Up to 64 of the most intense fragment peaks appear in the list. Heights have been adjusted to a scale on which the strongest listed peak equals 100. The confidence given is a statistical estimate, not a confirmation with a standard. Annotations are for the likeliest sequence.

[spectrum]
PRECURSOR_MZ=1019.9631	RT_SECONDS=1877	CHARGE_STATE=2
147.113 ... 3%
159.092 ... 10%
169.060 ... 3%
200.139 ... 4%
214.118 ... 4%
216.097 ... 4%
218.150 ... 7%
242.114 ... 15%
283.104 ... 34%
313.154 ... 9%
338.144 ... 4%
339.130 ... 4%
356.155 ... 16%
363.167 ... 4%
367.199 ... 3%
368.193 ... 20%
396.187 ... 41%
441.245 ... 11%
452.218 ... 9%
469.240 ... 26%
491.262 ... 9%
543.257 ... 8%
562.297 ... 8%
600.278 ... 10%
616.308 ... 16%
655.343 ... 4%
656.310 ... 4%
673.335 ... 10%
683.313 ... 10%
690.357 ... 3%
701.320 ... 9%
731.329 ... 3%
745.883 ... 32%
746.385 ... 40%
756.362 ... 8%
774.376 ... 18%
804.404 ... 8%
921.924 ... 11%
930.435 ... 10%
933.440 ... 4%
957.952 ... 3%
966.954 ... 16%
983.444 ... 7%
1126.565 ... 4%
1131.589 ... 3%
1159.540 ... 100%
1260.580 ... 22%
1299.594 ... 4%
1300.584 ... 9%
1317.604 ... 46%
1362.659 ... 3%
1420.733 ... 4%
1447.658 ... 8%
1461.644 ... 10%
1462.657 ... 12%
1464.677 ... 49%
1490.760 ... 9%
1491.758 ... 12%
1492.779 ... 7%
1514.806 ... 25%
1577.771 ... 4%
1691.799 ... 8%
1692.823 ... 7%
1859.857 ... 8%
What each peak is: 147.113 -> y1 +K | 218.150 -> y2 +A | 491.262 -> y4 +SW | 562.297 -> y5 +A | 690.357 -> y6 +Q | 804.404 -> y7 +N | 933.440 -> y8 +E | 1159.540 -> y10 +PE | 1260.580 -> y11 +T | 1317.604 -> y12 +G | 1464.677 -> y13 +F | 1577.771 -> y14 +I | 1691.799 -> y15 +N | 200.139 -> y2-H2O | 673.335 -> y6-NH3 | 1299.594 -> y12-H2O | 1300.584 -> y12-NH3 | 1447.658 -> y13-NH3 | 159.092 -> imm. W
Best hit: (ac)-M(ox)ASNIFGTPEENQASWAK (prob. 99%)
Molecular formula: C88H131N23O31S; Theoretical neutral mass: 2037.9102 Da; Precursor error: +0.7 ppm; Protein: Jupiter microtubule associated homolog 1 (JPT1, Q9UK76); Residues: 47-64; Organism: Homo sapiens; Measured neutral mass: 2037.912 Da

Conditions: Sample organism: Homo sapiens. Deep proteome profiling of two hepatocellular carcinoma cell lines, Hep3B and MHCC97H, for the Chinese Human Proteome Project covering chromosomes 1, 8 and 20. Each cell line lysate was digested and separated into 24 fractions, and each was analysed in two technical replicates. The sample: run type: fraction series; strain: MHCC97H; material: cells; health: hepatocellular carcinoma; method: Q Exactive, data-dependent LC-MS/MS; fraction: fraction 3. Fragmentation used: HCD.